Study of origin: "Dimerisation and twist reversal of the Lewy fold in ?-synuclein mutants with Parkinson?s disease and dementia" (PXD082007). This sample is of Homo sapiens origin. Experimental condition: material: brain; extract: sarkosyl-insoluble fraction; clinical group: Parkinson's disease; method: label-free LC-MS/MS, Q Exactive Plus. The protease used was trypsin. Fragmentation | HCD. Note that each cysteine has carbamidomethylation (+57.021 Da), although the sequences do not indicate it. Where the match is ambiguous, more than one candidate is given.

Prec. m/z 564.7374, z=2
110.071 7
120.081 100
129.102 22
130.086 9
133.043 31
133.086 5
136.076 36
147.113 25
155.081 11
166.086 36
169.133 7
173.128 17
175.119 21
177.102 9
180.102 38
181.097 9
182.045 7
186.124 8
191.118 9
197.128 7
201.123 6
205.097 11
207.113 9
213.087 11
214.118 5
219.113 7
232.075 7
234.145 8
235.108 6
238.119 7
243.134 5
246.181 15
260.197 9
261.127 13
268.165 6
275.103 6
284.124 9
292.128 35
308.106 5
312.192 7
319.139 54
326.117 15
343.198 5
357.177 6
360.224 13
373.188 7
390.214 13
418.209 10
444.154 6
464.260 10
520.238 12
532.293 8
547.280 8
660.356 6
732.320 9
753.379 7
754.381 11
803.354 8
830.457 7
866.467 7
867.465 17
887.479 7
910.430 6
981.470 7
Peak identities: 166.086 -> y1; 326.117 -> y2; 292.128 -> b2; 520.238 -> b4; 732.320 -> b6; 803.354 -> b7; 308.106 -> y2-18; 275.103 -> b2-17; 284.124 -> int(PDA); 357.177 -> int(QID); 444.154 -> int(PDAC); 120.081 -> F immonium; 133.043 -> C(cam) immonium; 136.076 -> Y immonium
Proposed peptide: YQIDPDACF
ID confidence: 0.99
Modified residues: only the fixed ones; Formula: C50H69N11O17S; Calculated mass: 1127.4594 Da; Error: +0.8 ppm; Bond coverage: 5 of 8; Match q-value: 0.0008; Source protein: Non-selective voltage-gated ion channel VDAC1 (VDAC1, P21796); Protein positions: 225-233; Taxon: Homo sapiens; Peptide ends: one end was not made by the enzyme; Order not shown by the fragments: Y1-Q2, I3-D4, P5-D6